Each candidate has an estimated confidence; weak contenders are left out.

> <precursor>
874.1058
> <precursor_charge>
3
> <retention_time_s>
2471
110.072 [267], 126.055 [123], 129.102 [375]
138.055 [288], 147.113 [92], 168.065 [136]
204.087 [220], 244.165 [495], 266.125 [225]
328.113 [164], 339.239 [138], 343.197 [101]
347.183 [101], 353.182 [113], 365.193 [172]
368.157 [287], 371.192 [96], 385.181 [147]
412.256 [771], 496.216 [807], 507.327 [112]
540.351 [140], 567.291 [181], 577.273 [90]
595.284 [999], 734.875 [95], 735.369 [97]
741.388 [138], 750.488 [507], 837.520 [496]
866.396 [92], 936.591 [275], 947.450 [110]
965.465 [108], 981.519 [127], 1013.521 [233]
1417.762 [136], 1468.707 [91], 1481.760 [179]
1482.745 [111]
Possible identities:
#1 TEHQVPSSVSSPDDAM(ox)VSPLKPAPK | near certain
Mods: oxidation on M16; Theoretical neutral mass: 2619.2850 Da; Precursor error: +4.0 ppm; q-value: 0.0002; From protein: Cordon-bleu protein-like 1 (COBLL1, Q53SF7); Species: Homo sapiens; Neutral mass: 2619.296 Da; Residues the ladder does not order: T1-H3, P6-S8, P12-M16, P19-L20, P22-A23
Labelled peaks: {"147.113": "y1", "244.165": "y2", "412.256": "y4", "540.351": "y5", "750.488": "y7", "837.520": "y8", "936.591": "y9", "1481.760": "y14", "741.388": "y14^2+", "1013.521": "y20^2+", "368.157": "b3", "496.216": "b4", "595.284": "b5", "866.396": "b8", "965.465": "b9", "129.102": "y1-H2O", "1417.762": "y14-CH4SO", "981.519": "y20-CH4SO^2+", "577.273": "b5-H2O", "947.450": "b9-H2O", "567.291": "a5", "266.125": "internal HQ", "328.113": "internal PDD", "339.239": "internal PLK", "365.193": "internal HQV", "371.192": "internal VPSS", "507.327": "internal PLKPA", "110.072": "imm H"}

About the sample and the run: Taxon: Homo sapiens. Conditions of this sample: strain: VCaP; material: prostate cancer cell line. Digestion: trypsin. Peptides were fragmented with HCD and the spectra were recorded on Q Exactive Plus.